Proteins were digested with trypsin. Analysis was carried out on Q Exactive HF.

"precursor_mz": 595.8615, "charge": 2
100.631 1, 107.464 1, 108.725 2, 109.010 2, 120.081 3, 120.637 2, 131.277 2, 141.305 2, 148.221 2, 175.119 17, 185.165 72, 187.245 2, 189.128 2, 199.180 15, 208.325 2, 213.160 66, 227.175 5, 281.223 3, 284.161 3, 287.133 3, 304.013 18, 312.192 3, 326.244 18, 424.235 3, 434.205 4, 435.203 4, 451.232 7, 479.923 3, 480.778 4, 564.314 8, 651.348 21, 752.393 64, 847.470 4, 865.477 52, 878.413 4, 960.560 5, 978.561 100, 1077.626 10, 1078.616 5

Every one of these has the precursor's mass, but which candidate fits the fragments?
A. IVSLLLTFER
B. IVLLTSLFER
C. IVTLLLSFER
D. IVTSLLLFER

B, that is, IVLLTSLFER.

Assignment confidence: very high
Peak identities: 120.081 = F immonium | 175.119 = y1 | 185.165 = a2 | 199.180 = internal-LL-CO | 213.160 = b2 | 227.175 = internal-LL | 287.133 = y2-NH3 | 326.244 = b3 | 424.235 = y7-H2O^2+ | 434.205 = y3-NH3 | 451.232 = y3 | 480.778 = y8-H2O^2+ | 564.314 = y4 | 651.348 = y5 | 752.393 = y6 | 847.470 = y7-H2O | 865.477 = y7 | 960.560 = y8-H2O | 978.561 = y8 | 1077.626 = y9